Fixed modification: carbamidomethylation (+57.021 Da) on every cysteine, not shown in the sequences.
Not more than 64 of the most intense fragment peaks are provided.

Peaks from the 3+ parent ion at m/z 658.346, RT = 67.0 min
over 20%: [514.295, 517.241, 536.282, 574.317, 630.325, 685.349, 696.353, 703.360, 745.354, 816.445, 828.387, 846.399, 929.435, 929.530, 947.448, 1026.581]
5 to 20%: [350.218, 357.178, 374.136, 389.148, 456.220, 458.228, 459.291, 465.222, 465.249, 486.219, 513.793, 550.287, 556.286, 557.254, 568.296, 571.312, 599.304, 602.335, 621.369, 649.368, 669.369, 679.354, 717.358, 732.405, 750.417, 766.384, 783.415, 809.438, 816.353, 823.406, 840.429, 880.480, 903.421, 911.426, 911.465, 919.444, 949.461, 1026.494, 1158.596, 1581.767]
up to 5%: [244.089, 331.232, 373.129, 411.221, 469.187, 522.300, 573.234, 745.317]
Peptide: KDLCLDTTPLLEDQIAK
Reliability: 99%
Chemical formula: C85H145N21O30S
Calculated mass: 1972.0187 Da
Cleavages seen: 11 of 16
Peak annotations:
m/z 331.232: y3
m/z 357.178: int(DQI)
m/z 389.148: int(DLC)
m/z 459.291: y4
m/z 465.222: b8-H2O(2+)
m/z 486.219: int(LEDQ)
m/z 513.793: y9(2+)
m/z 517.241: b4
m/z 568.296: int(PLLED)
m/z 574.317: y5
m/z 602.335: a5
m/z 630.325: b5
m/z 685.349: y6-H2O
m/z 696.353: int(PLLEDQ)
m/z 703.360: y6
m/z 717.358: a6
m/z 745.354: b6
m/z 816.445: y7
m/z 828.387: b7-H2O
m/z 846.399: b7
m/z 929.435: b8-H2O
m/z 929.530: y8
m/z 947.448: b8
m/z 1026.494: b9-H2O
m/z 1026.581: y9

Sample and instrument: The peptides come from proteins digested with trypsin. Instrument: timsTOF Pro.